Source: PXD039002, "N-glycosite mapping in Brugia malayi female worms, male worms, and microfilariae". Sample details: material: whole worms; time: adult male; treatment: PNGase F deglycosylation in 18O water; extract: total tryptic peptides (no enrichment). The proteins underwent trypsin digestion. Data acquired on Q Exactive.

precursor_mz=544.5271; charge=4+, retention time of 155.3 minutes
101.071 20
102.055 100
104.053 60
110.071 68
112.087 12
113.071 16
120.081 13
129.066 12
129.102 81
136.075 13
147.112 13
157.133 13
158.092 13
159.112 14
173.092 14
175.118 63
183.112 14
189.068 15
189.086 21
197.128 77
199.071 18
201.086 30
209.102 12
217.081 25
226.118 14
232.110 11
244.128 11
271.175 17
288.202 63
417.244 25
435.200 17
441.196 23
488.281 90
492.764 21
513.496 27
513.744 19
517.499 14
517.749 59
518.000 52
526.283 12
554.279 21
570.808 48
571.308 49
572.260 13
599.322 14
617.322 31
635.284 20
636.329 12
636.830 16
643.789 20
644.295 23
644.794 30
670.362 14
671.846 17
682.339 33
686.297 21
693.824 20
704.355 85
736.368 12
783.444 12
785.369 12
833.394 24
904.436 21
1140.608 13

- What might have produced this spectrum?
  KYHAVAINSVGMAESEAEIR 99%

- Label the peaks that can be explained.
  102.06 -> immonium E; 488.28 -> y4; 704.36 -> y6; 110.07 -> immonium H; 288.20 -> y2; 175.12 -> y1; 104.05 -> immonium M; 571.31 -> b11 2+ isotope; 570.81 -> b11 2+; 617.32 -> y5; 201.09 -> int. AE; 417.24 -> y3; 217.08 -> int. ES; 833.39 -> y7; 189.09 -> int. ES-CO; 492.76 -> b9 2+; 904.44 -> y8; 199.07 -> int. ES-H2O; 271.18 -> y2-NH3; 671.85 -> b13 2+; 636.83 -> b12 2+ isotope; 189.07 -> int. GM; 226.12 -> int. SVG-H2O; 670.36 -> b6; 599.32 -> b5; 173.09 -> int. AE-CO; 158.09 -> y1-NH3; 1140.61 -> b11; 136.08 -> immonium Y; 112.09 -> immonium R-NH3; 736.37 -> b14 2+; 209.10 -> int. HA; 783.44 -> b7; 636.33 -> b12 2+; 244.13 -> int. SVG

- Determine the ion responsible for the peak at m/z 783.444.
  The peak at m/z 783.444 is b7: the first 7 residues (KYHAVAI), charge 1+.